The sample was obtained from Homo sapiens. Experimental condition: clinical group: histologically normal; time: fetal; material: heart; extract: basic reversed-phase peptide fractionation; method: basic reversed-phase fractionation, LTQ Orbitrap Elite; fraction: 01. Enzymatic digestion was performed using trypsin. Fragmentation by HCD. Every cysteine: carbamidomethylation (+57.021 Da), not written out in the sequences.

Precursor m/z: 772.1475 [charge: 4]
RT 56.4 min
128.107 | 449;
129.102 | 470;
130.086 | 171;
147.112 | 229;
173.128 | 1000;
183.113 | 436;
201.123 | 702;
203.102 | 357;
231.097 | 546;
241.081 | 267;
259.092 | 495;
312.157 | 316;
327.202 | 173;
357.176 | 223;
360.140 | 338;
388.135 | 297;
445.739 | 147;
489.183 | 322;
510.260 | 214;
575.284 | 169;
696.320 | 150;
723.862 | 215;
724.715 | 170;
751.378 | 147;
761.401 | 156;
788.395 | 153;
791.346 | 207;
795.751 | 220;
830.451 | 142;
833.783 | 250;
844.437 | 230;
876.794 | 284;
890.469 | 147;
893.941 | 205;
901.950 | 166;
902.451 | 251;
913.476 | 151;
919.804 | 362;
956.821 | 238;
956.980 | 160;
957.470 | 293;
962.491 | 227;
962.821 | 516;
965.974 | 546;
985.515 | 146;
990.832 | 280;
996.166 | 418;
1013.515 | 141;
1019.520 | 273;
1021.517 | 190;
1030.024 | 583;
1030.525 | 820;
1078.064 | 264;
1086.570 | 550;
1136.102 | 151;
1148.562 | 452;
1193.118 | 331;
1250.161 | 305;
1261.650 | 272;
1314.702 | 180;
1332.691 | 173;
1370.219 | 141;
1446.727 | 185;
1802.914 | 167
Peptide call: VTEEEINVLKQDLQNALEESERNKEK
Match confidence: 0.99
Lower-ranked matches: n/a
Formula: C129H217N37O50 | Theoretical neutral mass: 3084.5575 Da | Share of listed intensity explained: 78% | Backbone bonds with an ion: 16 of 25 | Protein match: Ankycorbin (RAI14, Q9P0K7) | Taxon: Homo sapiens
Explained peaks:
y1-18: 129.102
y1-17: 130.086
y1: 147.112
a2: 173.128
b2-18: 183.113
b2: 201.123
int. TE-28: 203.102
int. TE: 231.097
int. EE-18: 241.081
int. EE: 259.092
b3-18: 312.157
int. INV: 327.202
int. EIN: 357.176
int. TEE: 360.140
int. EEE: 388.135
y7(2+): 445.739
int. TEEE: 489.183
y8(2+): 510.260
y12(2+): 723.862
y18(3+): 724.715
y20(3+): 795.751
y14(2+): 844.437
y7: 890.469
y15(2+): 901.950
y15(2+)+i: 902.451
y16-18(2+): 956.980
y16-17(2+): 957.470
y24(3+): 962.491
y24(3+)+i: 962.821
y16(2+): 965.974
y25(3+): 996.166
y8: 1019.520
y17-17(2+): 1021.517
y17(2+): 1030.024
y17(2+)+i: 1030.525
y18-17(2+): 1078.064
y18(2+): 1086.570
y19(2+): 1136.102
y9: 1148.562
y20(2+): 1193.118
y10: 1261.650
y11: 1332.691
y12: 1446.727
y15: 1802.914